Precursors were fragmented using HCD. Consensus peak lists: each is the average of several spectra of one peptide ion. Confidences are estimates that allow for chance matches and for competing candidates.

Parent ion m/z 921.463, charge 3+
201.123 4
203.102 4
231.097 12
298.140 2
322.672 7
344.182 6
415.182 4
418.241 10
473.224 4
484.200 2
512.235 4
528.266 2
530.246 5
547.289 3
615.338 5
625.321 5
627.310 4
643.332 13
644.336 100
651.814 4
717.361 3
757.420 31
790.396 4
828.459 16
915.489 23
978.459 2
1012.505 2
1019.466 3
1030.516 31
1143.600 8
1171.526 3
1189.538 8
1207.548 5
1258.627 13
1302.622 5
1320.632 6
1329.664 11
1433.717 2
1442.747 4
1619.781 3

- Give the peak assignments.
  418.241 = y4, 547.289 = y5, 644.336 = y6, 322.672 = y6^2, 757.420 = y7, 828.459 = y8, 915.489 = y9, 1030.516 = y10, 1143.600 = y11, 1258.627 = y12, 1329.664 = y13, 1442.747 = y14, 231.097 = b2, 344.182 = b3, 473.224 = b4, 530.246 = b5, 643.332 = b6, 790.396 = b7, 1019.466 = b9, 1207.548 = b11, 1320.632 = b12, 1433.717 = b13, 1619.781 = b15, 627.310 = y6-NH3, 1012.505 = y10-H2O, 512.235 = b5-H2O, 625.321 = b6-H2O, 1189.538 = b11-H2O, 1302.622 = b12-H2O, 203.102 = a2, 615.338 = a6, 415.182 = internal-ADLD

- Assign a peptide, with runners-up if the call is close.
  #1 TELEGIFNDSTLLADLDSALPEGSVR [0.99]

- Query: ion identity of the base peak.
  The peak at m/z 644.336 is assigned to y6, which represents the last 6 residues (PEGSVR), charge 1+.

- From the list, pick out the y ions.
  y4, y5, y6, y7, y8, y9, y10, y11, y12, y13 and y14.

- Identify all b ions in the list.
  b2, b3, b4, b5, b6, b7, b9, b11, b12, b13 and b15.